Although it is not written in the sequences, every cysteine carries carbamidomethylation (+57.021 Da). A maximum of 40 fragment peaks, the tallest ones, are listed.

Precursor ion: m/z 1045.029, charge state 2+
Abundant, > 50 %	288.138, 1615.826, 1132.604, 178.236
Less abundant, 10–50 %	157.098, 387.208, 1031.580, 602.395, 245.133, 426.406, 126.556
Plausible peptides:
#1 (+43.01)-LMVSPDGDVTVTNDGATILK (confidence 40%)
What each peak is: 602.395 -> y6; 1031.580 -> y10; 1615.826 -> y16; 157.098 -> b1; 288.138 -> b2; 387.208 -> b3

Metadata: Species listed for the study: Spodoptera frugiperda and Trichoplusia ni. Experimental condition: strain: High Five; material: cells; extract: tryptic peptides, high pH reversed-phase prefractionated; method: MaxQuant Andromeda peak list, HCD FTMS. Digestion protease: trypsin. Fragment peaks have been charge-reduced to 1+ wherever their charge could be determined.